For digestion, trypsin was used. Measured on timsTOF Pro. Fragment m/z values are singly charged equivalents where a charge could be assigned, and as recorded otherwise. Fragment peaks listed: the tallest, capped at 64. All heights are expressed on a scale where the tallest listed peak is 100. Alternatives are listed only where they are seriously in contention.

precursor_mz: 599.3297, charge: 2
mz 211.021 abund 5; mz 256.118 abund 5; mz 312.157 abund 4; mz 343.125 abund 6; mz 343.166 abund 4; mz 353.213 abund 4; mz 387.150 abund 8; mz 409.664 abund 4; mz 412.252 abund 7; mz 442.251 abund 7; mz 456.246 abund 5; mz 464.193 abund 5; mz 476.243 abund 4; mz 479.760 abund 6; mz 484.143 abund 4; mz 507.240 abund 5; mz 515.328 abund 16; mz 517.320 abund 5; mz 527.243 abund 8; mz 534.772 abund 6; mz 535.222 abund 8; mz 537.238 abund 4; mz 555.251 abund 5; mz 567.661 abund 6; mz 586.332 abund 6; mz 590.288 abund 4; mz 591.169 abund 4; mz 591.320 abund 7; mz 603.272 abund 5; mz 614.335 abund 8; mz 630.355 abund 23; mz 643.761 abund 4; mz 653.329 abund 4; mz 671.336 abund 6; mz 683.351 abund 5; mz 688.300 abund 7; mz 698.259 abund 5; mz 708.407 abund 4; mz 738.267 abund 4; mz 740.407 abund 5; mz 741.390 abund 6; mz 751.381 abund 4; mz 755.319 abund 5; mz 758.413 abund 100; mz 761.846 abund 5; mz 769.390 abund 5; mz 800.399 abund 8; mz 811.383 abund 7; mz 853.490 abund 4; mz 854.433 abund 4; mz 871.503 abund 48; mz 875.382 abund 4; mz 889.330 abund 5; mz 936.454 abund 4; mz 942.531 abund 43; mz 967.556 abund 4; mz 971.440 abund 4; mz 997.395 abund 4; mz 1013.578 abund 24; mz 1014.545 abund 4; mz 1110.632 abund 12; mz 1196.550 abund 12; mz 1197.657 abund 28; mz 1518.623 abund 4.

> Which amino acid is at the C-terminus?
R, arginine.

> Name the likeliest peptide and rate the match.
SPAAIQDAGVLR - very high

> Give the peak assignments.
mz,ion
515.328,y5
630.355,y6 +D
758.413,y7 +Q
871.503,y8 +I
942.531,y9 +A
1013.578,y10 +A
1110.632,y11 +P
811.383,b9
740.407,y7-H2O
741.390,y7-NH3
853.490,y8-H2O
1197.657,precursor

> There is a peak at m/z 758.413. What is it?
m/z 758.413, ion y7, the last 7 residues (QDAGVLR), charge 1+.

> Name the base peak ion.
m/z 758.413 corresponds to y7, i.e. the last 7 residues (QDAGVLR), charge 1+.

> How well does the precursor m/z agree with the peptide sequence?
Since the calculated m/z is 599.3329, the error works out to -5.4 ppm.

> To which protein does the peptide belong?
SPEM family member 3 (Spem3, A0A1B0GT45), residues 800 to 811.